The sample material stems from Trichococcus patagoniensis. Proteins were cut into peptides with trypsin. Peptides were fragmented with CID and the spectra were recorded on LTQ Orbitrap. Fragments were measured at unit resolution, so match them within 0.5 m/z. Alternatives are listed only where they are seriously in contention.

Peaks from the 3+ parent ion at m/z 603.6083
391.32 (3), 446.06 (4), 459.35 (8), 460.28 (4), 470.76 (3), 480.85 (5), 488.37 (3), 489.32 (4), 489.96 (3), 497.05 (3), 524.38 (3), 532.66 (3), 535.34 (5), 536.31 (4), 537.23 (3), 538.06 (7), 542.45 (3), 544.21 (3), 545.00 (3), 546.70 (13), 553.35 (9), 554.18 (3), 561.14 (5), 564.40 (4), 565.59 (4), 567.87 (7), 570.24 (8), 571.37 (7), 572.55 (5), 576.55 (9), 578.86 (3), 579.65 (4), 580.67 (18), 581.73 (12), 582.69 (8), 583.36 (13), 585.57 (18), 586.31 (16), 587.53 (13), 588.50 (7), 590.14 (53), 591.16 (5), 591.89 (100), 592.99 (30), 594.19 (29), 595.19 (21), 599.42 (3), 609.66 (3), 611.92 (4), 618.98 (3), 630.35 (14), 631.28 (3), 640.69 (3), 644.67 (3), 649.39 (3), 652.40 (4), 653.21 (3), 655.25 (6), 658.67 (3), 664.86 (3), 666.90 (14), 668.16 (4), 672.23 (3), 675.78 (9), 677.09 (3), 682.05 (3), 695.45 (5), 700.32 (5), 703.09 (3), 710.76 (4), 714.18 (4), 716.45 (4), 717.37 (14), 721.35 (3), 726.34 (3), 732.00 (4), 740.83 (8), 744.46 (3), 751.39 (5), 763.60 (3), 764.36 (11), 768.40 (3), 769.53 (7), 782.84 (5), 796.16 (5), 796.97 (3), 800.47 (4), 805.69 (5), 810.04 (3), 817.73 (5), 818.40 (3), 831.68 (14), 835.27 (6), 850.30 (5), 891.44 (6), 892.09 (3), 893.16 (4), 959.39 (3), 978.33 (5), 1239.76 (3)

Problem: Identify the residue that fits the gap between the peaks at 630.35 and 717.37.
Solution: Delta = 87.02; match: serine (S) (residue mass 87.03).

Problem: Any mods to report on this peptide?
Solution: Yes, report oxidation on M7.

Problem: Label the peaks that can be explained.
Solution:
- 459.35: y4
- 630.35: y6
- 717.37: y7
- 831.68: y8
- 740.83: y13^2
- 546.70: b9^2
- 590.14: b10^2
- 570.24: b5-H2O
- 675.78: b12^2 or y12^2
- 631.28: y6+i

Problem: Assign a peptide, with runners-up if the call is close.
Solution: {"KAEMQDM[Oxidation]QNSGNGQVR": 0.90, "KAEM[Oxidation]QDMQNSGNGQVR": 0.05}
Too few site-determining ions to place the modification firmly.

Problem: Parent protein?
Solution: Large ribosomal subunit assembly factor BipA (bipA, A0A2T5IRC9), residues 427 to 442.

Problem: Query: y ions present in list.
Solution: y4, y6, y7, y8 and y13.

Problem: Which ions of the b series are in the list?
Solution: b9 and b10.

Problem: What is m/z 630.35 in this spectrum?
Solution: What appears at m/z 630.35 is y6, namely the last 6 residues (GNGQVR), charge 1+.